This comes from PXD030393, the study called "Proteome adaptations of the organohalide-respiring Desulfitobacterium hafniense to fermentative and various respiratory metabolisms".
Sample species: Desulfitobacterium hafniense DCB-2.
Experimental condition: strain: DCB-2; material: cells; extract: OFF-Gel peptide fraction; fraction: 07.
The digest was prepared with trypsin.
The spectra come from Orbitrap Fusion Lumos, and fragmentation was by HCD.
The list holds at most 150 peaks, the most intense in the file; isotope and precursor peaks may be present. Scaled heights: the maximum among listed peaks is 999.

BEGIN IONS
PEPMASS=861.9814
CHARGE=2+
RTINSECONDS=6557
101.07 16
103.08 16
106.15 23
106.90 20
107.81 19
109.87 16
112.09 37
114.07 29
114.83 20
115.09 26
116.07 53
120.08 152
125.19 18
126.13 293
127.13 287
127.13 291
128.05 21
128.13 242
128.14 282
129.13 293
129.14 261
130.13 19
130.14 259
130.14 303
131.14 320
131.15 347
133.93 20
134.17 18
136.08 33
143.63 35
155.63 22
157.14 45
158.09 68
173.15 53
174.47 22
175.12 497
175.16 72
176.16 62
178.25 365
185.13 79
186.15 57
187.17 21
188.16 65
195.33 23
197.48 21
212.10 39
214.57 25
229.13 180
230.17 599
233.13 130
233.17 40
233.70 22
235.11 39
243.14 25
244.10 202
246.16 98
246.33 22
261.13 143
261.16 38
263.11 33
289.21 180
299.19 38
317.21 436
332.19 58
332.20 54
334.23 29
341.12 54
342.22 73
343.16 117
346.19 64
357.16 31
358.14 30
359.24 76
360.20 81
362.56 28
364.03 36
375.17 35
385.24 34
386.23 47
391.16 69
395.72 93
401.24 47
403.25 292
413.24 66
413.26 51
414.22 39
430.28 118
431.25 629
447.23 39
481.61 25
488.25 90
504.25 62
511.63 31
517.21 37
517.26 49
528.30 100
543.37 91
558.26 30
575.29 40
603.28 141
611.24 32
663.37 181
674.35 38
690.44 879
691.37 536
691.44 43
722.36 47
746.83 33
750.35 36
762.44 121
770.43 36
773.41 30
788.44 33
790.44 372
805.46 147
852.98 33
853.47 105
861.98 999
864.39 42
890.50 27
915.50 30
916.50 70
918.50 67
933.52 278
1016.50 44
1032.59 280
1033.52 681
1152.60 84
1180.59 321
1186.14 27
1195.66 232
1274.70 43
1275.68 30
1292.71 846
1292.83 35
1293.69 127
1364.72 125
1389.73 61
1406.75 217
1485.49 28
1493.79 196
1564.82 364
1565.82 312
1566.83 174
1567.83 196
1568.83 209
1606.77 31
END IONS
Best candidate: [TMT6plex]-SNPYVQDFIALAR
Confidence in the match: near certain
Next best: n/a
Precursor mass error: +10.4 ppm | Intensity explained: 80% | Neutral mass: 1721.948 Da | Order not fixed by the main ion series: none
Assigned peaks: 175.12 y1, 246.16 y2, 359.24 y3, 430.28 y4, 543.37 y5, 690.44 y6, 805.46 y7, 933.52 y8, 1032.59 y9, 1195.66 y10, 1292.71 y11, 1406.75 y12, 317.21 b1, 431.25 b2, 528.30 b3, 691.37 b4, 790.44 b5, 918.50 b6, 1033.52 b7, 1180.59 b8, 1293.69 b9, 1364.72 b10, 158.09 y1-NH3, 229.13 y2-NH3, 342.22 y3-NH3, 413.26 y4-NH3, 788.44 y7-NH3, 915.50 y8-H2O, 916.50 y8-NH3, 1274.70 y11-H2O, 1275.68 y11-NH3, 1389.73 y12-NH3, 413.24 b2-H2O, 414.22 b2-NH3, 674.35 b4-NH3, 773.41 b5-NH3, 1016.50 b7-NH3, 289.21 a1, 403.25 a2, 663.37 a4, 762.44 a5, 890.50 a6, 1152.60 a8, 852.98 parent-H2O++, 853.47 parent-NH3++, 861.98 parent++, 157.14 internal-IA-CO, 185.13 internal-IA, 212.10 internal-NP, 233.13 internal-PY-CO, 233.17 internal-FI-CO, 235.11 internal-DF-CO, 244.10 internal-QD, 261.13 internal-PY, 261.16 internal-FI, 263.11 internal-DF, 332.20 internal-FIA, 343.16 internal-VQD, 360.20 internal-PYV, 375.17 internal-NPY, 391.16 internal-QDF, 447.23 internal-DFIA, 488.25 internal-PYVQ, 504.25 internal-QDFI, 603.28 internal-PYVQD, 112.09 imm R-NH3, 120.08 imm F, 136.08 imm Y, 230.17 cleaved tag, 126.13 tag reporter, 127.13 tag reporter, 127.13 tag reporter, 128.13 tag reporter, 128.14 tag reporter, 129.13 tag reporter, 129.14 tag reporter, 130.13 tag reporter, 130.14 tag reporter, 130.14 tag reporter, 131.14 tag reporter, 131.15 tag reporter, 691.44 y6 isotope